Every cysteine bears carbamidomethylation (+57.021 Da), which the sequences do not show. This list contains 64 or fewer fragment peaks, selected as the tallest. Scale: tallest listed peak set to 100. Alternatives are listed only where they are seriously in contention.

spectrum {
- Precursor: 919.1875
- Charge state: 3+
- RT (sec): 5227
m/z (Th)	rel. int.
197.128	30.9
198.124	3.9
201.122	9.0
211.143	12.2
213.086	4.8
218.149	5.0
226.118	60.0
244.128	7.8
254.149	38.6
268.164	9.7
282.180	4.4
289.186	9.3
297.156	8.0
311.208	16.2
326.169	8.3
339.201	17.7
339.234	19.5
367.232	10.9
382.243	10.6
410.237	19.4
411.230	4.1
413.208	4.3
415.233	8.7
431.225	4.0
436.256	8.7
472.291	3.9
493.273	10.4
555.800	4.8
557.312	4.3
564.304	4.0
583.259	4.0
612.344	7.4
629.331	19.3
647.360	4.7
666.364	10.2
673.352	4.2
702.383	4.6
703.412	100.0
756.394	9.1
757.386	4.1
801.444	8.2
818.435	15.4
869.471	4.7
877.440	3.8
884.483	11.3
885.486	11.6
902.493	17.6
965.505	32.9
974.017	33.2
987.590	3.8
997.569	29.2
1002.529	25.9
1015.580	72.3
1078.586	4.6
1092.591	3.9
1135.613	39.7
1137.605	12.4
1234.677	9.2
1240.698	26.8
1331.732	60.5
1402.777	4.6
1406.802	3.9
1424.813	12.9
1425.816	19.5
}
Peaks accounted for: 218.15 y2 +AK, 289.19 y3 +A, 436.26 y4 +F, 493.27 y5 +G, 703.41 y7 +PL, 818.44 y8 +D, 965.51 y9 +F, 1078.59 y10 +I, 1135.61 y11 +G, 1234.68 y12 +V, 1331.73 y13 +P, 666.36 y13^2+, 1402.78 y14 +A, 472.29 b4, 801.44 b7 +SIE, 902.49 b8 +T, 1015.58 b9 +I, 1240.70 b12 +PGA, 1424.81 b14 +LA, 201.12 y2-NH3, 884.48 b8-H2O, 997.57 b9-H2O, 612.34 b12-NH3^2+, 1406.80 b14-H2O, 987.59 a9, 197.13 internal PV, 211.14 internal IP, 213.09 internal DP, 226.12 internal PGA, 254.15 internal PVG, 268.16 internal IPG, 282.18 internal LAP, 326.17 internal DPL, 339.20 internal IPGA, 367.23 internal PVGI, 410.24 internal PGALA, 415.23 internal PLGF, 431.23 internal PVFS, 629.33 internal PVGIFD, 673.35 internal PVFSIE, 885.49 b8-H2O 13C, 1425.82 b14 13C
Interpretation: KPVFSIETIPGALAPVGIFDPLGFAAK
Confidence: confident
Could also be: n/a
Formula: C133H207N29O34 | Calculated monoisotopic mass: 2754.5360 Da | Precursor error: +1.7 ppm | Share of listed intensity explained: 80% | Organism: Phaeodactylum tricornutum

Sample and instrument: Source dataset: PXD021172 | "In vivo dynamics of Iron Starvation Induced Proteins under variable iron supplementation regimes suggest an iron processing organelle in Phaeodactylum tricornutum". Sample from Phaeodactylum tricornutum. Conditions of this sample: material: cells. Digestion: trypsin. The experiment used Q Exactive Plus as its mass spectrometer.